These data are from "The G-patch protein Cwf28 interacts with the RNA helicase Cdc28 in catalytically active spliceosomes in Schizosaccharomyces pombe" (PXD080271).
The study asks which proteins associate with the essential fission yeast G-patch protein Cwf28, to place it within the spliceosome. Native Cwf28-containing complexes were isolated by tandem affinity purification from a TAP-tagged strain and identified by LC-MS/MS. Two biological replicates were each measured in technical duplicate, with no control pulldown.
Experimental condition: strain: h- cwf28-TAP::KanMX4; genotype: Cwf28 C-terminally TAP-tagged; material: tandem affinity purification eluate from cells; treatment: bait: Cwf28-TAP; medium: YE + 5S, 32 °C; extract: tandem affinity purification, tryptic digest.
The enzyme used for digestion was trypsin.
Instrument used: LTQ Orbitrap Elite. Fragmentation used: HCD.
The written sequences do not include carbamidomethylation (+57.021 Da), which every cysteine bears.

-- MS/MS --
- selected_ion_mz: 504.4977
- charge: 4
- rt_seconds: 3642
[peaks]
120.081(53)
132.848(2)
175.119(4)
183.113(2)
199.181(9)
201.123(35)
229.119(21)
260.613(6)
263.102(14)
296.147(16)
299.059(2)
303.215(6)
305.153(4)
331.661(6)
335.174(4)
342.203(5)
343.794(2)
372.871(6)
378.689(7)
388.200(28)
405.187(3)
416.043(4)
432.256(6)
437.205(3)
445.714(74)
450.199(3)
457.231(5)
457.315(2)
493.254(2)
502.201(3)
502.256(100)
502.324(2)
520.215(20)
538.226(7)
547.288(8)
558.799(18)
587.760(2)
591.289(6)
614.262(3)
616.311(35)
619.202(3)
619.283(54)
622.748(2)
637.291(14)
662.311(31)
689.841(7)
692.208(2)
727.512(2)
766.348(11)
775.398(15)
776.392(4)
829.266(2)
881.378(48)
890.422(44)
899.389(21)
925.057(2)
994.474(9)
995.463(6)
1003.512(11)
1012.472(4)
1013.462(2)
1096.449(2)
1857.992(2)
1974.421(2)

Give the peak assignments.
120.081 = imm(F), 175.119 = y_1, 201.123 = internal DI-28, 229.119 = internal DI, 260.613 = b_5-18(2+), 263.102 = internal FD, 303.215 = y_2, 331.661 = y_5(2+), 335.174 = y_8(3+), 342.203 = internal DII, 372.871 = y_9(3+), 388.200 = y_6(2+), 405.187 = b_4-18, 432.256 = y_3, 437.205 = y_7-17(2+), 445.714 = y_7(2+), 450.199 = b_8(2+), 457.231 = internal DIID, 493.254 = y_12(3+), 502.256 = y_8(2+), 520.215 = b_5-18, 538.226 = b_5, 547.288 = y_4, 558.799 = y_9(2+), 616.311 = y_10(2+), 619.283 = b_6-18, 637.291 = b_6, 662.311 = y_5, 689.841 = y_11(2+), 766.348 = b_7-18, 775.398 = y_6, 881.378 = b_8-18, 890.422 = y_7, 899.389 = b_8, 994.474 = b_9-18, 1003.512 = y_8, 1012.472 = b_9

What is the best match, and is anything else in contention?
* EGVHDVFDIIDLDDEKR 99%